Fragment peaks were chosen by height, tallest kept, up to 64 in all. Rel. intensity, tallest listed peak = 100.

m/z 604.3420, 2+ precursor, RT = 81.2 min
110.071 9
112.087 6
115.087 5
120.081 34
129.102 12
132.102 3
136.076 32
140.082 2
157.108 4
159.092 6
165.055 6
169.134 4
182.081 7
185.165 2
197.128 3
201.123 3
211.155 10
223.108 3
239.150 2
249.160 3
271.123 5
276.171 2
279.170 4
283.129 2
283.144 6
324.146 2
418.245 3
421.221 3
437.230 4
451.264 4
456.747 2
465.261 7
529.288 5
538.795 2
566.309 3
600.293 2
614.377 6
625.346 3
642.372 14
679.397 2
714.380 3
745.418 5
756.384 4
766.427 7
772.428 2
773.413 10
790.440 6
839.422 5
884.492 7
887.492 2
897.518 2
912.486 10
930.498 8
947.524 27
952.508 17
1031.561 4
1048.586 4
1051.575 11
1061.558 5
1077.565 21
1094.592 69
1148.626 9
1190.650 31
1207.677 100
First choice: RVWSLMRFL
Estimated confidence: 0.99
Runners-up: n/a
Modified residues: none | Elemental formula: C57H90N16O11S | Error: -0.1 ppm | Intensity explained: 44% | Protein match: MICOS complex subunit MIC13 (MICOS13, Q5XKP0) | Organism: Homo sapiens
Labelled peaks:
112.09 immonium R-NH3
120.08 immonium F
132.10 y1
159.09 immonium W
239.15 b2-NH3
279.17 y2
418.25 y3-NH3
456.75 b7-NH3^2
465.26 b7^2
529.29 b4
538.80 b8^2
566.31 y4
614.38 a5
625.35 b5-NH3
642.37 b5
679.40 y5
745.42 a6
756.38 b6-NH3
766.43 y6
773.41 b6
912.49 b7-NH3
952.51 y7
1051.58 y8
1207.68 parent

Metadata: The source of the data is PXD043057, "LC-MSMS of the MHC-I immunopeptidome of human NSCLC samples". In terms of species, the sample is from Homo sapiens. Sample details: material: lung tumor tissue; clinical group: non-small cell lung carcinoma; extract: MHC class I immunoprecipitation (W6/32), eluted peptides. No digest: the peptides were measured without adding a protease. Spectra from orbitrap.